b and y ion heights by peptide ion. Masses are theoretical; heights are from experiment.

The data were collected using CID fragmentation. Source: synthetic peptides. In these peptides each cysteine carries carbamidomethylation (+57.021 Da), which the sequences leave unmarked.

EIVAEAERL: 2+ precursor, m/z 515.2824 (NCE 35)
243.134 [23] = b2
244.645 [1] = y4 2+
288.203 [25] = y2
309.166 [1] = y5 2+
342.202 [13] = b3
344.685 [5] = y6 2+
394.219 [43] = y7 2+
413.239 [10] = b4
417.246 [34] = y3
449.735 [65] = b8 2+
450.761 [18] = y8 2+
488.283 [100] = y4
542.282 [7] = b5
613.319 [5] = b6
617.325 [61] = y5
688.362 [77] = y6
742.362 [3] = b7
787.431 [51] = y7
898.463 [10] = b8

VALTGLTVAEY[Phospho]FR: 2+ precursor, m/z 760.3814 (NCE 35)
284.197 [3] = b3
322.187 [11] = y2
385.245 [12] = b4
432.686 [1] = y6 2+
442.266 [10] = b5
483.210 [6] = y7 2+
539.752 [2] = y8 2+
555.350 [27] = b6
565.217 [57] = y3
568.263 [3] = y9 2+
618.787 [27] = y10 2+
656.398 [21] = b7
675.329 [50] = y11 2+
694.260 [61] = y4
710.847 [8] = y12 2+
765.297 [17] = y5
826.503 [18] = b9
864.365 [64] = y6
955.546 [13] = b10
965.413 [100] = y7
1078.497 [19] = y8
1135.518 [47] = y9
1198.576 [9] = b11
1236.566 [24] = y10
1345.644 [4] = b12
1349.650 [2] = y11

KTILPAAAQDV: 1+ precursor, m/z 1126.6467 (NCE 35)
343.234 [1] = b3
456.318 [3] = b4
503.246 [3] = y5
553.371 [1] = b5
624.408 [11] = b6
671.336 [100] = y7
695.445 [22] = b7
766.482 [36] = b8
784.420 [28] = y8
894.541 [39] = b9
897.504 [4] = y9
998.552 [4] = y10
1009.568 [86] = b10

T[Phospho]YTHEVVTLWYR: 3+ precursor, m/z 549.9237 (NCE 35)
175.119 [2] = y1
262.634 [3] = y3 2+
319.176 [12] = y4 2+
338.182 [16] = y2
369.700 [21] = y5 2+
406.155 [20] = b6 2+
419.235 [12] = y6 2+
446.132 [2] = b3
455.689 [23] = b7 2+
468.769 [1] = y7 2+
506.213 [17] = b8 2+
524.262 [100] = y3
533.290 [7] = y8 2+
562.755 [7] = b9 2+
637.346 [15] = y4
652.343 [5] = y10 2+
655.794 [15] = b10 2+
712.234 [2] = b5
733.875 [1] = y11 2+
737.326 [2] = b11 2+
738.393 [26] = y5
811.302 [11] = b6
837.462 [5] = y6
910.371 [12] = b7
1011.418 [6] = b8
1124.502 [2] = b9

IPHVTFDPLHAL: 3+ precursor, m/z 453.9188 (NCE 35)
203.139 [1] = y2
274.663 [4] = b5 2+
275.671 [52] = y5 2+
333.184 [16] = y6 2+
340.198 [6] = y3
348.203 [6] = b3
405.711 [100] = b7 2+
406.719 [10] = y7 2+
447.271 [3] = b4
548.319 [7] = b5
550.335 [71] = y5
575.306 [3] = y10 2+
579.309 [3] = b10 2+
614.827 [6] = b11 2+
623.833 [18] = y11 2+
665.362 [13] = y6
695.388 [7] = b6
810.414 [16] = b7
812.430 [4] = y7

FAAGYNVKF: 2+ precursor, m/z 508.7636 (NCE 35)
166.086 [12] = y1
219.113 [46] = b2
290.150 [9] = b3
294.181 [13] = y2
347.171 [4] = b4
364.192 [1] = y6 2+
393.250 [3] = y3
399.711 [10] = y7 2+
426.224 [15] = b8 2+
435.229 [6] = y8 2+
624.278 [2] = b6
670.356 [10] = y5
723.346 [17] = b7
727.377 [29] = y6
798.414 [100] = y7
851.441 [17] = b8
869.452 [8] = y8

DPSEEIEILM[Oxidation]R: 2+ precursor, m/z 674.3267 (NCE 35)
213.087 [5] = b2
300.119 [11] = b3
322.154 [29] = y2
395.728 [2] = y6 2+
429.162 [22] = b4
435.238 [74] = y3
460.250 [3] = y7 2+
548.323 [67] = y4
558.204 [71] = b5
568.287 [17] = y9 2+
616.813 [42] = y10 2+
677.365 [3] = y5
790.449 [95] = y6
800.331 [54] = b7
913.415 [56] = b8
919.492 [100] = y7
1026.499 [33] = b9
1048.534 [34] = y8
1135.566 [20] = y9
1173.534 [14] = b10